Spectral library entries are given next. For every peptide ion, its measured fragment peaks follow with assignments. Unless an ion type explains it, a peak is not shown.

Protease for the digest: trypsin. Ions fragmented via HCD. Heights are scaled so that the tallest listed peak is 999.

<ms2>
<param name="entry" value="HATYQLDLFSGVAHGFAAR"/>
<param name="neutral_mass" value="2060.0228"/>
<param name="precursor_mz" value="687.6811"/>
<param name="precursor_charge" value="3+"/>
<mzs>110.071 120.080 136.076 175.119 181.109 201.123 209.104 229.120 242.151 292.131 310.151 329.676 365.194 443.238 473.223 486.758 521.286 560.291 560.793 601.279 616.837 658.346 674.335 681.680 682.018 714.366 729.384 786.405 828.443 829.395 885.477 918.471 926.979 942.480 962.513 972.510 1089.556 1119.584 1215.593 1232.658 1233.623 1347.702</mzs>
<intensities>422 301 136 187 363 106 999 191 228 121 166 310 196 203 147 219 759 119 129 204 134 661 94 246 432 172 843 149 97 672 497 120 297 600 119 809 190 464 163 150 294 195</intensities>
<annotation>"immonium H" "immonium F" "immonium Y" "y1" "a2" "internal-LD-CO" "b2" "internal-LD" "internal-QL" "b5-H2O++" "b3" "y6++" "y7++" "y9++" "b4" "y10++" "y5" "y11++" "y11++ iso1" "b5" "y12++" "y6" "y13++" "p-H2O+++" "p-NH3+++" "b6" "y7" "y15-NH3++" "y8" "b7" "y9" "y17-NH3++" "y17++" "b8" "y18++" "y10" "b9" "y11" "b11-H2O" "y12" "b11" "y13"</annotation>
</ms2>
Probability: 99%